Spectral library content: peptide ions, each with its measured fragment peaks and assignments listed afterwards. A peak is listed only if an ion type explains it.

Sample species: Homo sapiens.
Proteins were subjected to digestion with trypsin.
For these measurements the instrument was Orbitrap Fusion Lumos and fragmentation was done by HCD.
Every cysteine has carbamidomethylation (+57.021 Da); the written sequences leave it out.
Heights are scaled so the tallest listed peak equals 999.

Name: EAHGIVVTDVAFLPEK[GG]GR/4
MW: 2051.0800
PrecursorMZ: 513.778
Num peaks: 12
316.15 78 int(VTD)
350.69 348 y5^2+
474.28 107 y3
508.25 120 b5
603.32 220 y4
607.32 263 b6
700.37 999 y5
706.39 146 b7
813.46 185 y6
922.45 91 b9
960.52 178 y7
1031.56 141 y8
Est. probability: 99%

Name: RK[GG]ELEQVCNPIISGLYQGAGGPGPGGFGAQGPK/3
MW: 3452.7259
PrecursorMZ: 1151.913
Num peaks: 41
301.19 293 y3
500.28 125 y5
535.28 245 y12^2+
557.30 159 y6
636.32 147 b9^2+
684.84 242 b10^2+
720.36 185 y17^2+
741.38 417 b11^2+
761.39 139 y8
797.93 383 b12^2+
861.44 158 b14-NH3^2+
869.96 156 b14^2+
898.47 189 b6
915.47 364 y10
926.49 200 b15^2+
972.49 193 y11
997.54 247 b7
1008.02 129 b16^2+
1008.52 183 b16^2+ 13C
1069.54 999 y12
1100.57 163 b18^2+
1126.56 405 y13
1136.08 167 b19^2+
1145.90 137 prec-H2O^3+
1146.25 224 prec-NH3^3+
1157.57 166 b8
1183.59 841 y14
1193.11 123 b21^2+
1193.61 299 b21^2+ 13C
1254.62 270 y15
1271.62 471 b9
1311.64 846 y16
1422.68 216 y17-NH3
1439.70 481 y17
1440.73 166 b27-NH3^2+
1481.76 198 b11
1594.84 308 b12
1602.77 378 y18
1772.86 122 y20
1851.99 140 b15
1859.90 394 y21
Est. probability: 99%